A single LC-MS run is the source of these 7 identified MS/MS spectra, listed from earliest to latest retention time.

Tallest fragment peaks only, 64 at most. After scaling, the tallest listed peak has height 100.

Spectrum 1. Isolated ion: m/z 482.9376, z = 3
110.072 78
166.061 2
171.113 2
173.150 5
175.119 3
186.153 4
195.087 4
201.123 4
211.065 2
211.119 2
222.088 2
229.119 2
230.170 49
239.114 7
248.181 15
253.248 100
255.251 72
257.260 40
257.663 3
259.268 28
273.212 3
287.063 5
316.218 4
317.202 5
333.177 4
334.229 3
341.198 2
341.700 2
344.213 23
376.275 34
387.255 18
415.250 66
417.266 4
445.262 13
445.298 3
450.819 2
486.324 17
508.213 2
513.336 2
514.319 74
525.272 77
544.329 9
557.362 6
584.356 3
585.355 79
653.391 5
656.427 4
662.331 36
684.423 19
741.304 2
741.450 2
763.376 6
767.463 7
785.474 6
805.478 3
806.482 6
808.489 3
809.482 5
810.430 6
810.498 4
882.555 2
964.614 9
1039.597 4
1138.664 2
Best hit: [+229.1629]-NAVAVTHC[+45.9877]K[+229.1629]
How sure: fairly high, 90%
Observed mass: 1445.791 Da
Fragment ions:
110.072 78 H immonium
166.061 2 unknown
171.113 2 int(AV)
173.150 5 unknown
175.119 3 unknown
186.153 4 unknown
195.087 4 unknown
201.123 4 int(VT)
211.065 2 unknown
211.119 2 int(TH-CO)
222.088 2 unknown
229.119 2 unknown
230.170 49 cleaved tag
239.114 7 int(TH)
248.181 15 unknown
253.248 100 unknown
255.251 72 unknown
257.260 40 unknown
257.663 3 unknown
259.268 28 unknown
273.212 3 unknown
287.063 5 int(HC[+45.9877])
316.218 4 a1
317.202 5 unknown
333.177 4 unknown
334.229 3 unknown
341.198 2 unknown
341.700 2 unknown
344.213 23 b1
376.275 34 y1
387.255 18 a2
415.250 66 b2
417.266 4 unknown
445.262 13 unknown
445.298 3 unknown
450.819 2 unknown
486.324 17 a3
508.213 2 unknown
513.336 2 unknown
514.319 74 b3
525.272 77 y2
544.329 9 unknown
557.362 6 a4
584.356 3 unknown
585.355 79 b4
653.391 5 unknown
656.427 4 a5
662.331 36 y3
684.423 19 b5
741.304 2 unknown
741.450 2 unknown
763.376 6 y4
767.463 7 b6-H2O
785.474 6 b6
805.478 3 unknown
806.482 6 unknown
808.489 3 unknown
809.482 5 unknown
810.430 6 unknown
810.498 4 unknown
882.555 2 unknown
964.614 9 unknown
1039.597 4 unknown
1138.664 2 unknown

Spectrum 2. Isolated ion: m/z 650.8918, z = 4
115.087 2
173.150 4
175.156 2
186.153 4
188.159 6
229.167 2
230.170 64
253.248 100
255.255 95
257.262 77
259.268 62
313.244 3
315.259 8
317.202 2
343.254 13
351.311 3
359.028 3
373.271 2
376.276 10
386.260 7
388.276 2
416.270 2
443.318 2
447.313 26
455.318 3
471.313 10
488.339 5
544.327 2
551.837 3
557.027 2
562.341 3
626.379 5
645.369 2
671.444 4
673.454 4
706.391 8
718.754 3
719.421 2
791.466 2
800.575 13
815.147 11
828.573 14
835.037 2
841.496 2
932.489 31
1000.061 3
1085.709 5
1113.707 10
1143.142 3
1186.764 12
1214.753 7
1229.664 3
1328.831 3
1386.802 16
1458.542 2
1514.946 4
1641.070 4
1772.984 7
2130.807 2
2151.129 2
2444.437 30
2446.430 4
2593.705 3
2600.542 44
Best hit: [+229.1629]-LQK[+229.1629]PTSTPK[+229.1629]PEGSDAK[+229.1629]
How sure: high, 99%
Precursor mass error: +0.9 ppm
Observed mass: 2599.538 Da
Fragment ions:
115.087 2 unknown
173.150 4 unknown
175.156 2 unknown
186.153 4 unknown
188.159 6 unknown
229.167 2 unknown
230.170 64 cleaved tag
253.248 100 unknown
255.255 95 unknown
257.262 77 unknown
259.268 62 unknown
313.244 3 unknown
315.259 8 a1
317.202 2 unknown
343.254 13 b1
351.311 3 unknown
359.028 3 unknown
373.271 2 unknown
376.276 10 y1
386.260 7 unknown
388.276 2 unknown
416.270 2 unknown
443.318 2 a2
447.313 26 y2
455.318 3 unknown
471.313 10 b2
488.339 5 unknown
544.327 2 y3-H2O
551.837 3 unknown
557.027 2 b9+++
562.341 3 y3
626.379 5 unknown
645.369 2 unknown
671.444 4 unknown
673.454 4 unknown
706.391 8 y5
718.754 3 b14+++
719.421 2 unknown
791.466 2 unknown
800.575 13 a3
815.147 11 unknown
828.573 14 b3
835.037 2 b9++
841.496 2 int(PTSTPK[+229.1629])
932.489 31 y7
1000.061 3 unknown
1085.709 5 a6
1113.707 10 b6
1143.142 3 unknown
1186.764 12 a7
1214.753 7 b7
1229.664 3 unknown
1328.831 3 unknown
1386.802 16 y9
1458.542 2 unknown
1514.946 4 unknown
1641.070 4 unknown
1772.984 7 y13
2130.807 2 unknown
2151.129 2 unknown
2444.437 30 unknown
2446.430 4 unknown
2593.705 3 unknown
2600.542 44 parent

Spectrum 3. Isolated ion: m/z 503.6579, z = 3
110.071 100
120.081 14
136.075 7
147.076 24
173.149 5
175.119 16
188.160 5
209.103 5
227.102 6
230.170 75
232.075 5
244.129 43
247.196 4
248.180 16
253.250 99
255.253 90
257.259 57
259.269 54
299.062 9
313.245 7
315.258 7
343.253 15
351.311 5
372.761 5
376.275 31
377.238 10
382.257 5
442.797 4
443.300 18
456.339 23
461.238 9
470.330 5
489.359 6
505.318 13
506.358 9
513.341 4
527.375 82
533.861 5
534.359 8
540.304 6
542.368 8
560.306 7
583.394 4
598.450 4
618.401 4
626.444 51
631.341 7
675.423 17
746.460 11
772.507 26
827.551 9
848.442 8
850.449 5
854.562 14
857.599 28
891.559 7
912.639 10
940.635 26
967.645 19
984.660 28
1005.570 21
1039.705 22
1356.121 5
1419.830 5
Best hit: [+229.1629]-LIAVHAGLEK[+229.1629]
How sure: high, 99%
Precursor mass error: +1.8 ppm
Observed mass: 1507.952 Da
Fragment ions:
110.071 100 H immonium
120.081 14 unknown
136.075 7 unknown
147.076 24 unknown
173.149 5 unknown
175.119 16 unknown
188.160 5 unknown
209.103 5 unknown
227.102 6 unknown
230.170 75 cleaved tag
232.075 5 unknown
244.129 43 unknown
247.196 4 unknown
248.180 16 unknown
253.250 99 unknown
255.253 90 unknown
257.259 57 unknown
259.269 54 unknown
299.062 9 unknown
313.245 7 unknown
315.258 7 a1
343.253 15 b1
351.311 5 unknown
372.761 5 unknown
376.275 31 y1
377.238 10 unknown
382.257 5 b5++
442.797 4 unknown
443.300 18 unknown
456.339 23 b2
461.238 9 unknown
470.330 5 unknown
489.359 6 unknown
505.318 13 y2
506.358 9 unknown
513.341 4 unknown
527.375 82 b3
533.861 5 unknown
534.359 8 unknown
540.304 6 unknown
542.368 8 unknown
560.306 7 unknown
583.394 4 unknown
598.450 4 a4
618.401 4 y3
626.444 51 b4
631.341 7 unknown
675.423 17 y4
746.460 11 y5
772.507 26 unknown
827.551 9 unknown
848.442 8 unknown
850.449 5 unknown
854.562 14 unknown
857.599 28 unknown
891.559 7 b7
912.639 10 unknown
940.635 26 unknown
967.645 19 unknown
984.660 28 unknown
1005.570 21 unknown
1039.705 22 unknown
1356.121 5 unknown
1419.830 5 unknown

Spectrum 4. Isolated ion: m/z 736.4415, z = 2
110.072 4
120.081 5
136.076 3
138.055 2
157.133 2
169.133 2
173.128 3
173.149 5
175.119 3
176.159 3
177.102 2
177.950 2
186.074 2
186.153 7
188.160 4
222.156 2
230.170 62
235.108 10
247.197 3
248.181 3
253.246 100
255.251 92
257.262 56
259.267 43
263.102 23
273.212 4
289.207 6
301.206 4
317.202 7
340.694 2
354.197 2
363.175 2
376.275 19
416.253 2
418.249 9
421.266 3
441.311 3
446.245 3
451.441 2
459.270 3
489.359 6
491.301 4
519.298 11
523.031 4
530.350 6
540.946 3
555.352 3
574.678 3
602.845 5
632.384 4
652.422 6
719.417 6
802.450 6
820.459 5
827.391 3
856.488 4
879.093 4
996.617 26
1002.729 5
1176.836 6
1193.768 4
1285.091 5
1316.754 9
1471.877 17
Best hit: [+229.1629]-STTLSTYLK[+229.1629]
How sure: fairly high, 90%
Precursor mass error: -1.0 ppm
Observed mass: 1470.868 Da
Fragment ions:
110.072 4 unknown
120.081 5 unknown
136.076 3 Y immonium
138.055 2 unknown
157.133 2 unknown
169.133 2 unknown
173.128 3 unknown
173.149 5 unknown
175.119 3 unknown
176.159 3 unknown
177.102 2 unknown
177.950 2 unknown
186.074 2 unknown
186.153 7 unknown
188.160 4 unknown
222.156 2 unknown
230.170 62 cleaved tag
235.108 10 unknown
247.197 3 unknown
248.181 3 unknown
253.246 100 unknown
255.251 92 unknown
257.262 56 unknown
259.267 43 unknown
263.102 23 unknown
273.212 4 unknown
289.207 6 a1
301.206 4 unknown
317.202 7 b1
340.694 2 unknown
354.197 2 unknown
363.175 2 unknown
376.275 19 y1
416.253 2 unknown
418.249 9 b2
421.266 3 unknown
441.311 3 unknown
446.245 3 unknown
451.441 2 unknown
459.270 3 unknown
489.359 6 y2
491.301 4 a3
519.298 11 b3
523.031 4 unknown
530.350 6 unknown
540.946 3 unknown
555.352 3 unknown
574.678 3 unknown
602.845 5 unknown
632.384 4 b4
652.422 6 y3
719.417 6 b5
802.450 6 b6-H2O
820.459 5 b6
827.391 3 unknown
856.488 4 unknown
879.093 4 unknown
996.617 26 unknown
1002.729 5 unknown
1176.836 6 unknown
1193.768 4 unknown
1285.091 5 unknown
1316.754 9 unknown
1471.877 17 parent

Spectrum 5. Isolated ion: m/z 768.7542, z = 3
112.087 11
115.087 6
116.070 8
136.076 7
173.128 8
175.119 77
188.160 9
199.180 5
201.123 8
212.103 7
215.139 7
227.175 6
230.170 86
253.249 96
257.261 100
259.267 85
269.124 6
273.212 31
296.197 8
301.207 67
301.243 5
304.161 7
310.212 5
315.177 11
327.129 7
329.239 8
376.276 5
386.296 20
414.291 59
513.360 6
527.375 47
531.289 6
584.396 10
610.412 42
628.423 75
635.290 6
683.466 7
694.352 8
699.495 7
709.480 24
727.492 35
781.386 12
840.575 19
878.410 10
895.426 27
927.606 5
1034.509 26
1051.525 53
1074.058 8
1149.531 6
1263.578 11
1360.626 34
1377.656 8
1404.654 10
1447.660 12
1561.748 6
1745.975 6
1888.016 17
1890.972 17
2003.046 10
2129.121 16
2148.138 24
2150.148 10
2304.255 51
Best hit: [+229.1629]-AILTVLSPNDRNSYNLER
How sure: high, 99%
Precursor mass error: -1.2 ppm
Observed mass: 2303.241 Da
Fragment ions:
112.087 11 R-NH3 immonium
115.087 6 unknown
116.070 8 unknown
136.076 7 Y immonium
173.128 8 int(TV-CO)
175.119 77 y1
188.160 9 unknown
199.180 5 int(IL-CO)
201.123 8 int(TV)
212.103 7 int(PN)
215.139 7 int(LT)
227.175 6 int(IL)
230.170 86 cleaved tag
253.249 96 unknown
257.261 100 unknown
259.267 85 unknown
269.124 6 unknown
273.212 31 a1
296.197 8 unknown
301.207 67 b1
301.243 5 unknown
304.161 7 y2
310.212 5 unknown
315.177 11 unknown
327.129 7 int(PND)
329.239 8 unknown
376.276 5 unknown
386.296 20 a2
414.291 59 b2
513.360 6 unknown
527.375 47 b3
531.289 6 y4
584.396 10 unknown
610.412 42 b4-H2O
628.423 75 b4
635.290 6 unknown
683.466 7 unknown
694.352 8 y5
699.495 7 a5
709.480 24 b5-H2O
727.492 35 b5
781.386 12 y6
840.575 19 b6
878.410 10 unknown
895.426 27 y7
927.606 5 b7
1034.509 26 y8-NH3
1051.525 53 y8
1074.058 8 unknown
1149.531 6 y9-NH3
1263.578 11 y10-NH3
1360.626 34 y11-NH3
1377.656 8 y11
1404.654 10 unknown
1447.660 12 y12-NH3
1561.748 6 unknown
1745.975 6 unknown
1888.016 17 b15
1890.972 17 y16
2003.046 10 unknown
2129.121 16 unknown
2148.138 24 unknown
2150.148 10 unknown
2304.255 51 parent

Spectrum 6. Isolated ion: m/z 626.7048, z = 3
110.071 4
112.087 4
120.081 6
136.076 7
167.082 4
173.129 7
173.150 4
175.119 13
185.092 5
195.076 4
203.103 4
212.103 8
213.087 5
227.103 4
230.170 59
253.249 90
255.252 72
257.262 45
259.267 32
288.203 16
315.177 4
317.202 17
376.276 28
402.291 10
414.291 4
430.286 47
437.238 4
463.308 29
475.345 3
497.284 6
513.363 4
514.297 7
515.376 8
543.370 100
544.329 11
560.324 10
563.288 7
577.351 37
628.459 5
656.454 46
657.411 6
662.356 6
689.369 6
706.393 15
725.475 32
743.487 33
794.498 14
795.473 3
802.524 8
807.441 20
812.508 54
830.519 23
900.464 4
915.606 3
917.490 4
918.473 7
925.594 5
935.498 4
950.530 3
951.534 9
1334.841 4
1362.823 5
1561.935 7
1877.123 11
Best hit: [+229.1629]-SLLLSSIQTENSK[+229.1629]
How sure: high, 99%
Precursor mass error: +2.7 ppm
Observed mass: 1877.093 Da
Fragment ions:
110.071 4 unknown
112.087 4 unknown
120.081 6 unknown
136.076 7 unknown
167.082 4 unknown
173.129 7 unknown
173.150 4 unknown
175.119 13 unknown
185.092 5 unknown
195.076 4 unknown
203.103 4 unknown
212.103 8 unknown
213.087 5 unknown
227.103 4 unknown
230.170 59 cleaved tag
253.249 90 unknown
255.252 72 unknown
257.262 45 unknown
259.267 32 unknown
288.203 16 unknown
315.177 4 unknown
317.202 17 b1
376.276 28 y1
402.291 10 a2
414.291 4 unknown
430.286 47 b2
437.238 4 unknown
463.308 29 y2
475.345 3 unknown
497.284 6 unknown
513.363 4 unknown
514.297 7 unknown
515.376 8 a3
543.370 100 b3
544.329 11 unknown
560.324 10 y3-NH3
563.288 7 unknown
577.351 37 y3
628.459 5 a4
656.454 46 b4
657.411 6 unknown
662.356 6 unknown
689.369 6 y4-NH3
706.393 15 y4
725.475 32 b5-H2O
743.487 33 b5
794.498 14 unknown
795.473 3 unknown
802.524 8 a6
807.441 20 y5
812.508 54 b6-H2O
830.519 23 b6
900.464 4 unknown
915.606 3 unknown
917.490 4 y6-H2O
918.473 7 y6-NH3
925.594 5 b7-H2O
935.498 4 y6
950.530 3 unknown
951.534 9 unknown
1334.841 4 unknown
1362.823 5 unknown
1561.935 7 unknown
1877.123 11 unknown

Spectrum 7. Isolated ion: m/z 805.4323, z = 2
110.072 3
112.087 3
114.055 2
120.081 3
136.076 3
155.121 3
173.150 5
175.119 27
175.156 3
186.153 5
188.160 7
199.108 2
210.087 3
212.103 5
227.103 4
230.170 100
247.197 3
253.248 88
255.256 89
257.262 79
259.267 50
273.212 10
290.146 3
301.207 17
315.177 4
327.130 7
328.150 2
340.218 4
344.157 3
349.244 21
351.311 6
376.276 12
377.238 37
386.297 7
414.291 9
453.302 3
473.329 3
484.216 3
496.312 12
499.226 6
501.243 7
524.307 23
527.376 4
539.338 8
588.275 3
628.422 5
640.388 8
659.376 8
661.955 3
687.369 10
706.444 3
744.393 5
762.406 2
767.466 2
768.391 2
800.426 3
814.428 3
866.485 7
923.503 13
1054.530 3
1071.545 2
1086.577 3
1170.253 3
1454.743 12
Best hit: [+229.1629]-FFYGPETYK[+229.1629]
How sure: fairly high, 90%
Precursor mass error: -5.8 ppm
Observed mass: 1608.850 Da
Fragment ions:
110.072 3 unknown
112.087 3 unknown
114.055 2 unknown
120.081 3 F immonium
136.076 3 Y immonium
155.121 3 unknown
173.150 5 unknown
175.119 27 unknown
175.156 3 unknown
186.153 5 unknown
188.160 7 unknown
199.108 2 unknown
210.087 3 unknown
212.103 5 unknown
227.103 4 unknown
230.170 100 cleaved tag
247.197 3 unknown
253.248 88 unknown
255.256 89 unknown
257.262 79 unknown
259.267 50 unknown
273.212 10 unknown
290.146 3 unknown
301.207 17 unknown
315.177 4 unknown
327.130 7 unknown
328.150 2 int(PET)
340.218 4 unknown
344.157 3 unknown
349.244 21 a1
351.311 6 unknown
376.276 12 y1
377.238 37 b1
386.297 7 unknown
414.291 9 unknown
453.302 3 unknown
473.329 3 unknown
484.216 3 unknown
496.312 12 a2
499.226 6 unknown
501.243 7 unknown
524.307 23 b2
527.376 4 unknown
539.338 8 y2
588.275 3 unknown
628.422 5 unknown
640.388 8 y3
659.376 8 a3
661.955 3 unknown
687.369 10 b3
706.444 3 unknown
744.393 5 b4
762.406 2 unknown
767.466 2 unknown
768.391 2 unknown
800.426 3 unknown
814.428 3 unknown
866.485 7 y5
923.503 13 y6
1054.530 3 unknown
1071.545 2 b7
1086.577 3 y7
1170.253 3 unknown
1454.743 12 unknown

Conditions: Sample source (organism): Lathyrus oleraceus subsp. oleraceus. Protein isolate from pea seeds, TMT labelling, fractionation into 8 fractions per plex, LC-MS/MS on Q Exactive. Enzymatic digestion was performed using trypsin. Spectra from Q Exactive.